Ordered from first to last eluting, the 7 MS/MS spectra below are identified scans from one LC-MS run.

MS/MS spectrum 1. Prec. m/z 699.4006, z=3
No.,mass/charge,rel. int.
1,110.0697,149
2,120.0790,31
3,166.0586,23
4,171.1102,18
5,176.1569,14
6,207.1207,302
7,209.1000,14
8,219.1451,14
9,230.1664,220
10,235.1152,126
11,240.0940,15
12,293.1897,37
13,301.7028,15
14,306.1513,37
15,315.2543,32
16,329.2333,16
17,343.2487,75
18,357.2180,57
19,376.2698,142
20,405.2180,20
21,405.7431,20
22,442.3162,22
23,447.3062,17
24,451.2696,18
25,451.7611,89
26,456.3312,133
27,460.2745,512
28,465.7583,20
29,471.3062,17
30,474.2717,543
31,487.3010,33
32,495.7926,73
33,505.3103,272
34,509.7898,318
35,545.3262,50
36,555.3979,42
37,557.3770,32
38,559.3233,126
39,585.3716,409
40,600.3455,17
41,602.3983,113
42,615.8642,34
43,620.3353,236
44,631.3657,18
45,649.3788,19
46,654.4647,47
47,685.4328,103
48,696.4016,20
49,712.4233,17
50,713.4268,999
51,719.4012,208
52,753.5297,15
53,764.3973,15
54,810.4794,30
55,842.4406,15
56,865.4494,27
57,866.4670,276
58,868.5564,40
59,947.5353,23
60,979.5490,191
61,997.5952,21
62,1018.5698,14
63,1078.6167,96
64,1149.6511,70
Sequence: [+229.1629]-ILEQPHAVLFVDEK[+229.1629], 0.99
Elemental formula: C92[13C]8H160N20[15N]2O26 | Bond coverage: 13 of 13
Peak assignments: y1 = 376.2698, y2 = 505.3103, y3 = 620.3353, y4 = 719.4012, y5 = 866.4670, y6 = 979.5490, y7 = 1078.6167, y8 = 1149.6511, b1 = 343.2487, b2 = 456.3312, b3 = 585.3716, b4 = 713.4268, b5 = 810.4794, b6 = 947.5353, b6^2+ = 474.2717, b7 = 1018.5698, b7^2+ = 509.7898, b8^2+ = 559.3233, b9^2+ = 615.8642, y2-H2O = 487.3010, b4-NH3 = 696.4016, b6-NH3^2+ = 465.7583, a1 = 315.2543, a3 = 557.3770, a4 = 685.4328, int. AV = 171.1102, int. PH-CO = 207.1207, int. HA = 209.1000, int. PH = 235.1152, int. PHA = 306.1513, int. PHAV = 405.2180, imm H = 110.0697, imm F = 120.0790, intact tag = 230.1664

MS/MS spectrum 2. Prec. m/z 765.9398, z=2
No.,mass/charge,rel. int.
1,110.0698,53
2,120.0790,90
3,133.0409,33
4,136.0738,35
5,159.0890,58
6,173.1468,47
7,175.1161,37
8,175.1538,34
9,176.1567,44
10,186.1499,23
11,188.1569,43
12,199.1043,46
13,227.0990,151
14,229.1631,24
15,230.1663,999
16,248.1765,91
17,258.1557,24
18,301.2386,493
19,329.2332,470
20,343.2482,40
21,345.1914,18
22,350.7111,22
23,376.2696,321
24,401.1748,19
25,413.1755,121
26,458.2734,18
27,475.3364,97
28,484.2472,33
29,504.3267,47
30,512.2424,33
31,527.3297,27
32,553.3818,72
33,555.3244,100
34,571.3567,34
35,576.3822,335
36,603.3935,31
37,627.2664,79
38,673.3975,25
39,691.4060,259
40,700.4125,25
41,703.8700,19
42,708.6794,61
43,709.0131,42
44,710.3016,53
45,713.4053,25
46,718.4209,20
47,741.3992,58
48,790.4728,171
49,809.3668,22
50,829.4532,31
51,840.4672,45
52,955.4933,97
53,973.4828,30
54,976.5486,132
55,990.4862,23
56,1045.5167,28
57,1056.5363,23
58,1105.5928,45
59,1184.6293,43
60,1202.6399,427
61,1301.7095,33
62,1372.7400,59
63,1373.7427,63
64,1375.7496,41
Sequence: [+229.1629]-VPEWVDTVK[+229.1629], 0.99
Elemental formula: C66[13C]8H117N13[15N]2O19 | Bond coverage: 8 of 8
Peak assignments: y1 = 376.2696, y2 = 475.3364, y3 = 576.3822, y4 = 691.4060, y5 = 790.4728, y6 = 976.5486, y7 = 1105.5928, y8 = 1202.6399, b1 = 329.2332, b3 = 555.3244, b4 = 741.3992, b5 = 840.4672, b6 = 955.4933, b7 = 1056.5363, y4-H2O = 673.3975, y8-H2O = 1184.6293, a1 = 301.2386, a3 = 527.3297, a4 = 713.4053, int. PE-CO = 199.1043, int. PE = 227.0990, int. WVD = 401.1748, int. PEW = 413.1755, int. PEWV = 512.2424, int. PEWVD = 627.2664, imm W = 159.0890, intact tag = 230.1663

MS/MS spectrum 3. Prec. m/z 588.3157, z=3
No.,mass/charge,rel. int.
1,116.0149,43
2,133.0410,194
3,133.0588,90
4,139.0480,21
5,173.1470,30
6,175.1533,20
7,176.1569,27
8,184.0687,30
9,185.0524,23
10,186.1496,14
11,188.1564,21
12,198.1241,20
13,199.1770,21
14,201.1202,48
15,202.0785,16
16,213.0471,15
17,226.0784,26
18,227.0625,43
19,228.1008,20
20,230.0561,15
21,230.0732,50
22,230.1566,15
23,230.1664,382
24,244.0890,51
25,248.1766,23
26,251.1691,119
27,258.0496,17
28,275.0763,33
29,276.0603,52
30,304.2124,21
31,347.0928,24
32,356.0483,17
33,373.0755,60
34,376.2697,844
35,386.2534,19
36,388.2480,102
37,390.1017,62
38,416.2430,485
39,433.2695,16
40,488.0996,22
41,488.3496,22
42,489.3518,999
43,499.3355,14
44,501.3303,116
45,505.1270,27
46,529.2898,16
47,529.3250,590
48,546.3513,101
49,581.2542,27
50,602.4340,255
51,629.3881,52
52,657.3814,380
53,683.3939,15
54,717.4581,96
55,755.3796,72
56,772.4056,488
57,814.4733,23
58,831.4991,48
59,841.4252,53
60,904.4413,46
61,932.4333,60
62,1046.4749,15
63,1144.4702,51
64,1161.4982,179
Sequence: [+229.1629]-WIQDC[+57.0215]NDLLK[+229.1629], 0.99
Elemental formula: C73[13C]8H129N17[15N]2O22S | Bond coverage: 9 of 9
Peak assignments: y1 = 376.2697, y2 = 489.3518, y3 = 602.4340, y4 = 717.4581, y5 = 831.4991, b1 = 416.2430, b2 = 529.3250, b3 = 657.3814, b4 = 772.4056, b5 = 932.4333, b6 = 1046.4749, b7 = 1161.4982, y5-NH3 = 814.4733, b4-NH3 = 755.3796, b7-NH3 = 1144.4702, a1 = 388.2480, a2 = 501.3303, a3 = 629.3881, a5 = 904.4413, int. ND-CO = 202.0785, int. ND = 230.0732, int. QD = 244.0890, int. C[+57.0215]N = 275.0763, int. DC[+57.0215] = 276.0603, int. DC[+57.0215]N = 390.1017, int. DC[+57.0215]ND = 505.1270, imm C(cam) = 133.0410, intact tag = 230.1664

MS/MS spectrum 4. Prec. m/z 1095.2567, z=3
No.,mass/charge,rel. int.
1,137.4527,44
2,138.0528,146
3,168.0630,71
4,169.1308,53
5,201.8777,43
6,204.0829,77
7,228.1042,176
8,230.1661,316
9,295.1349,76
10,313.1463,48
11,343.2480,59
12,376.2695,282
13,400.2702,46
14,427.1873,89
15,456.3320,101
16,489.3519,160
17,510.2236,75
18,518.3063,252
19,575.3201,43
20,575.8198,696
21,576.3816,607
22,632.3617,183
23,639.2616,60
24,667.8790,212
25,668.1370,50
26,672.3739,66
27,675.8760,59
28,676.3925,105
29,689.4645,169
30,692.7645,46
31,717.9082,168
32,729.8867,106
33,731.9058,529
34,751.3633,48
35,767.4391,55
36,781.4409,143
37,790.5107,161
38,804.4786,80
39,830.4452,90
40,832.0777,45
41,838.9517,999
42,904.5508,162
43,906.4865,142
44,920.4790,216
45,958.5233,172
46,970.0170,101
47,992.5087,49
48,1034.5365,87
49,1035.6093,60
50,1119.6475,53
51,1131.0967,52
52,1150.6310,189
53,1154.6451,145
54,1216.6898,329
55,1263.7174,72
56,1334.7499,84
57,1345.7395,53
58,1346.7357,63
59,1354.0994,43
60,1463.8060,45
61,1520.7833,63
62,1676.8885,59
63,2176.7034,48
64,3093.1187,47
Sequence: [+229.1629]-GIYK[+229.1629]DDIAQVDYVEPSQNTISLK[+229.1629], 0.99
Elemental formula: C139[13C]12H242N31[15N]3O46 | Bond coverage: 18 of 22
Peak assignments: y1 = 376.2695, y2 = 489.3519, y3 = 576.3816, y4 = 689.4645, y5 = 790.5107, y6 = 904.5508, y8 = 1119.6475, y9 = 1216.6898, y10 = 1345.7395, b2 = 400.2702, b5 = 1035.6093, b5^2+ = 518.3063, b6 = 1150.6310, b6^2+ = 575.8198, b7 = 1263.7174, b7^2+ = 632.3617, b8 = 1334.7499, b8^2+ = 667.8790, b9^2+ = 731.9058, b10^2+ = 781.4409, b11 = 1676.8885, b11^2+ = 838.9517, b12^2+ = 920.4790, b13^2+ = 970.0170, b14^2+ = 1034.5365, b11-NH3^2+ = 830.4452, int. PSQ-H2O = 295.1349, int. PSQ = 313.1463, int. PSQN = 427.1873, intact tag = 230.1661, y10 isotope = 1346.7357

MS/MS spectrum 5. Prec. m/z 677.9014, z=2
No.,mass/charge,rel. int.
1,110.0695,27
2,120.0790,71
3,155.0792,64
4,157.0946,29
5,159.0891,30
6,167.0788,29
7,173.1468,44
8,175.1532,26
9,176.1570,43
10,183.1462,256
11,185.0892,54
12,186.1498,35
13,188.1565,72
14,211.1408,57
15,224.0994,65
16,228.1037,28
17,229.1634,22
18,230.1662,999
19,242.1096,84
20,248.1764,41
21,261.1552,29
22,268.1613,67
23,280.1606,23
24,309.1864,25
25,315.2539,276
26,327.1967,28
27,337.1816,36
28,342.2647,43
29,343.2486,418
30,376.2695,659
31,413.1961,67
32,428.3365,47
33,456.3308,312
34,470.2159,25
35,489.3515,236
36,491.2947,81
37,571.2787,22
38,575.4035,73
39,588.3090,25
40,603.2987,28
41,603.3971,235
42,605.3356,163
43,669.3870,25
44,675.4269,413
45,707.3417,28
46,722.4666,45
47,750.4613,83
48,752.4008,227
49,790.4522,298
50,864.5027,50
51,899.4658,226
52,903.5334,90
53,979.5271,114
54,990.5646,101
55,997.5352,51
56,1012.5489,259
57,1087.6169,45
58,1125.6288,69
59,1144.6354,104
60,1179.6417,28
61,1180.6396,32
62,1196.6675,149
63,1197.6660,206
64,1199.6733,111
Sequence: [+229.1629]-ILFFNDK[+229.1629], 0.99
Elemental formula: C60[13C]8H105N11[15N]2O15 | Bond coverage: 6 of 6
Peak assignments: y1 = 376.2695, y2 = 491.2947, y3 = 605.3356, y4 = 752.4008, y5 = 899.4658, y6 = 1012.5489, b1 = 343.2486, b2 = 456.3308, b3 = 603.3971, b4 = 750.4613, b5 = 864.5027, b6 = 979.5271, y3-NH3 = 588.3090, a1 = 315.2539, a2 = 428.3365, a3 = 575.4035, a4 = 722.4666, parent-NH3^2+ = 669.3870, int. LF = 261.1552, imm F = 120.0790, intact tag = 230.1662

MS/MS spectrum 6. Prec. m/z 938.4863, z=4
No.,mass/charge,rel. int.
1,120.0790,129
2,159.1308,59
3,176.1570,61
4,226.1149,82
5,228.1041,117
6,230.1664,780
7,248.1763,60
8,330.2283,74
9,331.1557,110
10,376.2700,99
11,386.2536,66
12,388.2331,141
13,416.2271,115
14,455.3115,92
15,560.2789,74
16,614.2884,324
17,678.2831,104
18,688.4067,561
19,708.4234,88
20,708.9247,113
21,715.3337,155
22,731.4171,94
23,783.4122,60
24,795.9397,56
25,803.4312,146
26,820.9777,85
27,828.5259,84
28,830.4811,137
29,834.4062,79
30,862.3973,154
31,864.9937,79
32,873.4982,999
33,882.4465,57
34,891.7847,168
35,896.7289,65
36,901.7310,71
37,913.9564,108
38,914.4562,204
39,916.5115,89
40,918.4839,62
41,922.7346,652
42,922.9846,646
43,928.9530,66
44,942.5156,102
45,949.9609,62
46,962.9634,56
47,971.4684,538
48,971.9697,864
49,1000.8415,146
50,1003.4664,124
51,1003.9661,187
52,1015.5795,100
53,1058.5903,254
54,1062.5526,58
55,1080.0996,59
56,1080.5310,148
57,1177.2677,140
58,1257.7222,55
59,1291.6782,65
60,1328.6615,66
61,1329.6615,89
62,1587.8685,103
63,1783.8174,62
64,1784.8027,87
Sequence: [+229.1629]-GEM[+15.9949]DTFPTFK[+229.1629]FDDPK[+229.1629]FEVIDK[+229.1629]PQS, 0.90
Elemental formula: C161[13C]16H268N32[15N]4O50S | Bond coverage: 10 of 23
Peak assignments: y3 = 331.1557, y4 = 688.4067, y5 = 803.4312, y6 = 916.5115, y7 = 1015.5795, y9 = 1291.6782, y11^2+ = 873.4982, y18^3+ = 942.5156, b2 = 416.2271, b4 = 678.2831, b13^2+ = 1003.4664, b4-CH4SO = 614.2884, b5-CH4SO = 715.3337, b6-CH4SO = 862.3973, a2 = 388.2331, int. PK[+229.1629]FE = 731.4171, int. PK[+229.1629]FEV = 830.4811, imm F = 120.0790, intact tag = 230.1664, b13^2+ isotope = 1003.9661

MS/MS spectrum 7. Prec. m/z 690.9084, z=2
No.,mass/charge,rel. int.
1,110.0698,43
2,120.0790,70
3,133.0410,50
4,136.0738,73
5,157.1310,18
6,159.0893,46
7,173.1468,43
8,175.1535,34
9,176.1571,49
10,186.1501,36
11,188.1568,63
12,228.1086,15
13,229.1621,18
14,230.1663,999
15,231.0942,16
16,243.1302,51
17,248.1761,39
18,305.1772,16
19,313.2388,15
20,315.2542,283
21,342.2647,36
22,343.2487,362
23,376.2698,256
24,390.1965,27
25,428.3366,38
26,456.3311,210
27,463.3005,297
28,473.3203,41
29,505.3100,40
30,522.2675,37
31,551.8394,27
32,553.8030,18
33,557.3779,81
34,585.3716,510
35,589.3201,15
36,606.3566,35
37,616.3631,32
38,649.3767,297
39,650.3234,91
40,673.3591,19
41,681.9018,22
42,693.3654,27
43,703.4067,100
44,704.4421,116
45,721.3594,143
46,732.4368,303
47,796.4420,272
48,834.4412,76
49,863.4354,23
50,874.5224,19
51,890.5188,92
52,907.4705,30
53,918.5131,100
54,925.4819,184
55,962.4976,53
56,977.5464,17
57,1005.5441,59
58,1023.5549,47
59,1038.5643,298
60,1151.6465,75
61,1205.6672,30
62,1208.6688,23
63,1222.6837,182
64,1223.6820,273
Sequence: [+229.1629]-ILEFWSK[+229.1629], 0.99
Elemental formula: C62[13C]8H107N11[15N]2O15 | Bond coverage: 6 of 6
Peak assignments: y1 = 376.2698, y2 = 463.3005, y3 = 649.3767, y4 = 796.4420, y5 = 925.4819, y6 = 1038.5643, b1 = 343.2487, b2 = 456.3311, b3 = 585.3716, b4 = 732.4368, b5 = 918.5131, b6 = 1005.5441, y5-H2O = 907.4705, a1 = 315.2542, a2 = 428.3366, a3 = 557.3779, a4 = 704.4421, a5 = 890.5188, a6 = 977.5464, parent-H2O^2+ = 681.9018, int. LE = 243.1302, int. LEF = 390.1965, imm F = 120.0790, imm W = 159.0893, intact tag = 230.1663

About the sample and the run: Derived from Mus musculus. The study tests whether sitagliptin, an antidiabetic drug, reduces L-dopa-induced dyskinesia in a mouse model of Parkinson's disease made by unilateral 6-OHDA lesion. Lesioned mice received L-dopa with vehicle or with sitagliptin for 11 days, and striatal proteomes were compared by TMT 11-plex labelling with high-pH fractionation. Sample conditions: run type: fraction series; material: striatum; mixed conditions: vehicle + L-dopa and sitagliptin + L-dopa; fraction: fraction 03. Proteins were cut into peptides with trypsin. Instrument = Orbitrap Exploris 240; fragmentation = HCD.